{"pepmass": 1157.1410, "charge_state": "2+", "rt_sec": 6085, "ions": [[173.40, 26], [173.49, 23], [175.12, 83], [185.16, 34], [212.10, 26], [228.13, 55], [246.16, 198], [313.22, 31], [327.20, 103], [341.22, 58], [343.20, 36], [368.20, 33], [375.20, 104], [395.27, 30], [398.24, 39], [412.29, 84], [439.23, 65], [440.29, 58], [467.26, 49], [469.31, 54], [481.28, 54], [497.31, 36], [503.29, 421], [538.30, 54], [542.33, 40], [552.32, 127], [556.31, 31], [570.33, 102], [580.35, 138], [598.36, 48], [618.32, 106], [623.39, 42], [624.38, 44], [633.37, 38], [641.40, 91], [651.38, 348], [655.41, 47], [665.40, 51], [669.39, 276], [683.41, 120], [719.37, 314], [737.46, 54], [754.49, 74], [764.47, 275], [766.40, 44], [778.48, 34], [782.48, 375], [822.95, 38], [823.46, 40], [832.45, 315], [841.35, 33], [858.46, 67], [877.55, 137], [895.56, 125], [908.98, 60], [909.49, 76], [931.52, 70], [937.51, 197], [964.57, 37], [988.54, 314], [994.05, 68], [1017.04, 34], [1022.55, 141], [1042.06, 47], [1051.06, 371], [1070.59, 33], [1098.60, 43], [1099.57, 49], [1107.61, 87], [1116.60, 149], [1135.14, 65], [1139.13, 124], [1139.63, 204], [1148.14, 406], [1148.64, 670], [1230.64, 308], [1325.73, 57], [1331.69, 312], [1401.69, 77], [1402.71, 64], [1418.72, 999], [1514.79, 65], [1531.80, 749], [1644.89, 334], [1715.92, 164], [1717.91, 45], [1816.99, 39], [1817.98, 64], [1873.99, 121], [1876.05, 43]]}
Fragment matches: 175.12 = y1 +R | 246.16 = y2 +A | 375.20 = y3 +E | 503.29 = y4 +K | 618.32 = y5 +D | 719.37 = y6 +T | 832.45 = y7 +I | 931.52 = y8 +V | 988.54 = y9 +G | 1116.60 = y10 +Q | 1230.64 = y11 +N | 1331.69 = y12 +T | 1418.72 = y13 +S | 1531.80 = y14 +I | 766.40 = y14++ | 1644.89 = y15 +I | 822.95 = y15++ | 1715.92 = y16 +A | 858.46 = y16++ | 1816.99 = y17 +T | 908.98 = y17++ | 1873.99 = y18 +G | 937.51 = y18++ | 994.05 = y19++ +L | 1022.55 = y20++ +G | 1051.06 = y21++ +G | 1107.61 = y22++ +L | 327.20 = b4 | 440.29 = b5 +L | 497.31 = b6 +G | 598.36 = b7 +T | 669.39 = b8 +A | 782.48 = b9 +I | 895.56 = b10 +I | 1325.73 = b14 | 1098.60 = y10-H2O | 1099.57 = y10-NH3 | 1401.69 = y13-NH3 | 1514.79 = y14-NH3 | 1042.06 = y21-H2O++ | 580.35 = b7-H2O | 651.38 = b8-H2O | 764.47 = b9-H2O | 877.55 = b10-H2O | 964.57 = b11-H2O | 185.16 = a2 | 412.29 = a5 | 469.31 = a6 | 641.40 = a8 | 1148.14 = p-H2O++ | 1148.64 = p-NH3++ | 228.13 = int(LGG) | 341.22 = int(LGGL) | 343.20 = int(LGTA) | 398.24 = int(QGVI) | 909.49 = y17++ isotope | 1817.98 = y17 isotope
Peptide matches:
* VLGGLGTAIISTNQGVITDKEAR | 99%
Mass error: -1.1 ppm
Intensity explained: 84%
Bonds covered: 22 of 22
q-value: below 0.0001
Precursor neutral mass: 2312.267 Da
Stretches of unproven order: none

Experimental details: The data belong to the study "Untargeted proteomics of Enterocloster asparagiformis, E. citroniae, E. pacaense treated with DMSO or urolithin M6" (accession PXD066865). The sample: material: cell lysate; treatment: vehicle (DMSO); time: 4 h. Digestion enzyme: trypsin. Recorded on Orbitrap Fusion.